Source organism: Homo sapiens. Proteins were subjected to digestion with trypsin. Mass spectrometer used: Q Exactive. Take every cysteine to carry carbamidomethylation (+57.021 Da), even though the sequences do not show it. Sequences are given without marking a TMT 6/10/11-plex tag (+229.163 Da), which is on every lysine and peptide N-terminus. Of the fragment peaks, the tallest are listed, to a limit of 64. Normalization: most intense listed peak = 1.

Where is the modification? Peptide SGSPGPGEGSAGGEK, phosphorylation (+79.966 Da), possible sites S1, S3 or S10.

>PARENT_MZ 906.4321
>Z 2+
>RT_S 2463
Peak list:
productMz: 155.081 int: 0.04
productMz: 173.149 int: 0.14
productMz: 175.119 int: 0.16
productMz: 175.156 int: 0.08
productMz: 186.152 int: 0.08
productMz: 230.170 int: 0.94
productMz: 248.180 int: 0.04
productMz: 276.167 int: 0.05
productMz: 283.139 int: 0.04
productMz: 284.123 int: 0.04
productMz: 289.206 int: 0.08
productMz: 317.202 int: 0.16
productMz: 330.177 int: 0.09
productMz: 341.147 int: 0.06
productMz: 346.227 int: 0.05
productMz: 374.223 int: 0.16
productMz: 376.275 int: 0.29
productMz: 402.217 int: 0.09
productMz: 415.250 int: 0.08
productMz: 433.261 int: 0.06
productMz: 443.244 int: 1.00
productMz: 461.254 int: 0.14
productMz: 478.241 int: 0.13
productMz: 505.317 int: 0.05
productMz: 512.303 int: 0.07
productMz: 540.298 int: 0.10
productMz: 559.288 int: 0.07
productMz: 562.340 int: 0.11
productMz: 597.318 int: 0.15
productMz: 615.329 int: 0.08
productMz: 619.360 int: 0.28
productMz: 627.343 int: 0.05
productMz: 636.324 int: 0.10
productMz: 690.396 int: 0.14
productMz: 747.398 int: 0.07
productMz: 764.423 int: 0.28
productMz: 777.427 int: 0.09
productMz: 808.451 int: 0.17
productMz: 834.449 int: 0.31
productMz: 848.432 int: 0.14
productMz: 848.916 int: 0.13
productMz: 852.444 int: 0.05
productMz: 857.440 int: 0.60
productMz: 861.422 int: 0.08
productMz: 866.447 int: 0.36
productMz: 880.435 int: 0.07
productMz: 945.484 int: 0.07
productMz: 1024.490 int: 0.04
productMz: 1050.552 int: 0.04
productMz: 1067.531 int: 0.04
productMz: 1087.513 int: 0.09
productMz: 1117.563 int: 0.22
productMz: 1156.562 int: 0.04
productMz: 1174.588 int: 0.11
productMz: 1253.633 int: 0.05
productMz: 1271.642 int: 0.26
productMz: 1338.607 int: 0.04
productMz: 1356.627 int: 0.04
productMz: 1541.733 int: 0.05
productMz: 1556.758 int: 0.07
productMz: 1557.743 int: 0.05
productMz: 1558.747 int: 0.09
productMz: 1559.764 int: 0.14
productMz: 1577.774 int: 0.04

Localized to S3: SGS(+79.97)PGPGEGSAGGEK. Ion(s) b1 at 317.202 and b2 at 374.223: match for S3, no match for S1. The observation of y7 at 834.449, y10 at 1117.563 and y12 at 1271.642 is consistent with S3 and inconsistent with S10.

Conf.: near certain, 99%
Identified fragments: 155.081 is int. PG, 230.170 is cleaved tag, 284.123 is int. PGE, 289.206 is a1, 317.202 is b1, 341.147 is int. GPGE, 346.227 is a2, 374.223 is b2, 376.275 is y1, 443.244 is b3-H3PO4, 505.317 is y2, 540.298 is b4-H3PO4, 559.288 is y10++, 562.340 is y3, 597.318 is b5-H3PO4, 619.360 is y4, 636.324 is y12++, 690.396 is y5, 777.427 is y6, 834.449 is y7, 857.440 is precursor-H3PO4++, 880.435 is b8-H3PO4, 945.484 is y8-H2O, 1024.490 is b10-H3PO4, 1117.563 is y10, 1174.588 is y11, 1253.633 is y12-H2O, 1271.642 is y12, 1338.607 is b14-H3PO4